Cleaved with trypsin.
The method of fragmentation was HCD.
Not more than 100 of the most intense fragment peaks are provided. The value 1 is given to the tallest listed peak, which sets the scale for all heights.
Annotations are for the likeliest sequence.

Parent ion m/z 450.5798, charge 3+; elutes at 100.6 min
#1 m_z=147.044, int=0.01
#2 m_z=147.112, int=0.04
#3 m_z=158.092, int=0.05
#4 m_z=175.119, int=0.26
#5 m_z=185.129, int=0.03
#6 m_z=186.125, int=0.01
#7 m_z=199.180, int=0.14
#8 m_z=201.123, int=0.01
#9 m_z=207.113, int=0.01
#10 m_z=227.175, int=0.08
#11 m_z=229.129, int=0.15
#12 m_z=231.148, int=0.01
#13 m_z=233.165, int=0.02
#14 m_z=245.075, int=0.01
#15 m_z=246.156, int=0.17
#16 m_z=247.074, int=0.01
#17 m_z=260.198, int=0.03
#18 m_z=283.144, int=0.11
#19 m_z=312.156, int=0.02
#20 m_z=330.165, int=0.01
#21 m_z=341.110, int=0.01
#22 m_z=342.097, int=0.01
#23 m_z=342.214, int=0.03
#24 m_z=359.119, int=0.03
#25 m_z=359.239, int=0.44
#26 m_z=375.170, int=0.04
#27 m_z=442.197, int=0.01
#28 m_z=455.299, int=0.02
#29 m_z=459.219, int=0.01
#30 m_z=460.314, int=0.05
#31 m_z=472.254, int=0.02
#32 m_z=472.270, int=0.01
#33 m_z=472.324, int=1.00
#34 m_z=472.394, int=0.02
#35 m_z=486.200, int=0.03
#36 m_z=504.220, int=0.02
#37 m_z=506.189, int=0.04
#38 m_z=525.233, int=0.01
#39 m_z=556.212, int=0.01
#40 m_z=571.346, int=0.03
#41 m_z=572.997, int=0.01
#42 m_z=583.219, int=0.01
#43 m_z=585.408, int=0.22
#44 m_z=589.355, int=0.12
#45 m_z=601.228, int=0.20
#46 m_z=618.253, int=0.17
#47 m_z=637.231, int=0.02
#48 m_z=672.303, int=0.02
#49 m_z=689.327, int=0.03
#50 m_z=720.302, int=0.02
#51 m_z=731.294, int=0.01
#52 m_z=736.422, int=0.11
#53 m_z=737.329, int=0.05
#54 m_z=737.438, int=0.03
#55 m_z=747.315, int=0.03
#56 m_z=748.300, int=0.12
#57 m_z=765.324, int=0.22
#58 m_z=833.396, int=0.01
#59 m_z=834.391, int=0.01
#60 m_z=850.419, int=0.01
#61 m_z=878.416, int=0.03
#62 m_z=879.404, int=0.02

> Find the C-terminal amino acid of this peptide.
Arginine, written R.

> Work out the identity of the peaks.
y1 +R = 175.119, y2 +A = 246.156, y3 +I = 359.239, y4 +L = 472.324, y5 +L = 585.408, b3 +KMD = 375.170, b5 +EN = 618.253, b6 +F = 765.324, b7 +L = 878.416, y1-17 = 158.092, y2-17 = 229.129, y3-17 = 342.214, y4-17 = 455.299, b4-18 = 486.200, b5-17 = 601.228, b6-18 = 747.315, b6-17 = 748.300, a6 = 737.329, int IA = 185.129, int LL-28 = 199.180, int LL = 227.175, int DE = 245.075, int MD = 247.074, int DEN-18 = 341.110, int DEN = 359.119, int DENF = 506.189

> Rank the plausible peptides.
KMDENFLLIAR
Posterior probability: 99%
Other possibilities: nothing close

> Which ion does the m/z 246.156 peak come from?
The peak at m/z 246.156 is y2: the last 2 residues (AR), charge 1+.